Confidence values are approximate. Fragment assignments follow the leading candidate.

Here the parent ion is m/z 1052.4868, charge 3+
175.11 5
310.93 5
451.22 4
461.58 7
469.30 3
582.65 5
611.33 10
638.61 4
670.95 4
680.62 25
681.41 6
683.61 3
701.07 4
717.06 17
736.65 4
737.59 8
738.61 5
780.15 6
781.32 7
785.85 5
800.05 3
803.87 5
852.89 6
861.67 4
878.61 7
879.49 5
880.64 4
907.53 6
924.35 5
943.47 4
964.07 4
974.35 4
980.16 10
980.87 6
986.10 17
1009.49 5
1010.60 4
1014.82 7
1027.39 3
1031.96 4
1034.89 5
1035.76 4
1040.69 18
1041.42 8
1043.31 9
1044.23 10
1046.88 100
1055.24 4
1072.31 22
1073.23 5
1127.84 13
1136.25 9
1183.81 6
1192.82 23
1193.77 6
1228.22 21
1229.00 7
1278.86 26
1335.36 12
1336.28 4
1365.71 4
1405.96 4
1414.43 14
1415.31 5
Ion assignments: y1 +R at 175.11 | y13^2 at 717.06 | y17^2 at 964.07 | y19^2 +SE at 1072.31 | y20^2 +Q at 1136.25 | y21^2 +L at 1192.82 | y22^2 +A at 1228.22 | y23^2 +T at 1278.86 | y26^2 +GTL at 1414.43 | y27^3 +Q at 986.10 | b5-H2O at 469.30 | y27-H2O^3 or y27-NH3^3 at 980.16 | y24^2 or y12 at 1335.36 | parent-H2O^3 at 1046.88
Best hit: EAQGTLTALQSENENHPDIADRASSETDR
Est. probability: 90%
Chemical formula: C126H203N41O54
Theoretical neutral mass: 3154.4399 Da
Precursor mass error: -0.4 ppm
Share of listed intensity explained: 48%
Source protein: RNA polymerase-binding transcription factor DksA (dksA, A0A1S1P8R3)
Protein's organism: Methylorubrum extorquens
Observed mass: 3154.439 Da
Residues whose order the peaks leave open: E1-A2, G4-L6, S11-E12, N13-H16, P17-D28

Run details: The sample material stems from Methylorubrum extorquens PA1. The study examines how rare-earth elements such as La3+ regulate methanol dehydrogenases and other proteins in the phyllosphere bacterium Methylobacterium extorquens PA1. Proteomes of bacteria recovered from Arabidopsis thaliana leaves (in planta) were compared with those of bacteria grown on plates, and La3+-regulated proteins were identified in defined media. The sample: strain: PA1; material: bacterial cells. The protease used was trypsin. The mass spectrometer used was Orbitrap Fusion, with HCD as the fragmentation method. Fragment masses are of low resolution, good to about 0.5 m/z.